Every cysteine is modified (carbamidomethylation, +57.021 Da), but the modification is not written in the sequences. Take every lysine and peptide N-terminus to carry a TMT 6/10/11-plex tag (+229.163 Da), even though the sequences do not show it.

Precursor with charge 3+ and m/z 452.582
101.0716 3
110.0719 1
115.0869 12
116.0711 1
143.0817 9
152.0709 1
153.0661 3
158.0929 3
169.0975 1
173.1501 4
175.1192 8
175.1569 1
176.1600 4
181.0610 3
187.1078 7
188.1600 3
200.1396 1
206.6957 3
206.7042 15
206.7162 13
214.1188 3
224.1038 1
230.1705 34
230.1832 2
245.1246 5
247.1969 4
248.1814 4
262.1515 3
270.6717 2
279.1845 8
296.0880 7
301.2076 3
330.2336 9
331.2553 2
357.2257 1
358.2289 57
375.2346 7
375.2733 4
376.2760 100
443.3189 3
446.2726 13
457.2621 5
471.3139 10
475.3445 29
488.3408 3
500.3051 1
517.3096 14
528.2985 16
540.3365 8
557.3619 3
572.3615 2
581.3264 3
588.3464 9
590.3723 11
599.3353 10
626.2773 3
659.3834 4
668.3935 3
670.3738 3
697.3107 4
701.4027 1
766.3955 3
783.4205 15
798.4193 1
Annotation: 101.0716 (Imm-Q) | 230.1705 (cleaved tag) | 330.2336 (a1) | 358.2289 (b1) | 376.2760 (y1) | 443.3189 (a2) | 471.3139 (b2) | 475.3445 (y2) | 540.3365 (b3-H3PO4) | 572.3615 (y3-H2O) | 590.3723 (y3) | 668.3935 (b4-H3PO4) | 701.4027 (y4-NH3) | 783.4205 (b5-H3PO4)
Potential peptides: {"QIS(ph)QDVK": "confident"}
Matched intensity: 53% | Order not shown by the fragments: S3-Q4

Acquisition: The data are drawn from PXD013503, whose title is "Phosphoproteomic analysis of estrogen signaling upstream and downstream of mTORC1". organism=Homo sapiens. The sample: strain: MCF-7; material: cells; mixed conditions: estrogen; estrogen plus rapamycin. Data acquired on Q Exactive.